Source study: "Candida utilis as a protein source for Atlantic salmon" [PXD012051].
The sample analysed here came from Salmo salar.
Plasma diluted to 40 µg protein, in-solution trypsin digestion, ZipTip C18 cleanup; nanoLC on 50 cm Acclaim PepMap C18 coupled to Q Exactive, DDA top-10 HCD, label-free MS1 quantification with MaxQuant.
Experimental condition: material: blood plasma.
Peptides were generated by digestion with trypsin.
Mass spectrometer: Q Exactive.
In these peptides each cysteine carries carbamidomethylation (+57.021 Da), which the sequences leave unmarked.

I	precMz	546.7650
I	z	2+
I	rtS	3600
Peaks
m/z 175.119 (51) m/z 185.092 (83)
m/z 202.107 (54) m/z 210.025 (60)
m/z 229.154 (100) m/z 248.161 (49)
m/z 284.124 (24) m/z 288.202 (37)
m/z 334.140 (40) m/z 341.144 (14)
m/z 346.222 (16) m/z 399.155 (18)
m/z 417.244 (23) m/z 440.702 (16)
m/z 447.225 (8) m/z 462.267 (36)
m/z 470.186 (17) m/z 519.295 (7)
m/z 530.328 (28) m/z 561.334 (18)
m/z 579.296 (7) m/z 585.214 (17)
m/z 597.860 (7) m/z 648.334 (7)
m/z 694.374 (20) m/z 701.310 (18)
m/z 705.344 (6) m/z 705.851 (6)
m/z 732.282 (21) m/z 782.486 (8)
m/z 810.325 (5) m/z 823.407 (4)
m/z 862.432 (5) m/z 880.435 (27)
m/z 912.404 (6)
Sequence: DPGEGEFLKT
Match probability: 99%
Mods: none; Molecular formula: C48H73N11O18; Theoretical neutral mass: 1091.5135 Da; Error: +1.8 ppm; Share of listed intensity explained: 40%; Backbone bonds with an ion: 6 of 9; Species: Salmo salar; Precursor neutral mass: 1091.515 Da; Cleavage: one end was not made by the enzyme
Peak identities: a2 (185.092), y2 (248.161), PGE internal (284.124), GEF internal (334.140), PGEG internal (341.144), b4 (399.155), GEFL internal (447.225), PGEGE internal (470.186), b6 (585.214), y6 (694.374), b7 (732.282), y7 (823.407), y8-H2O (862.432), y8 (880.435)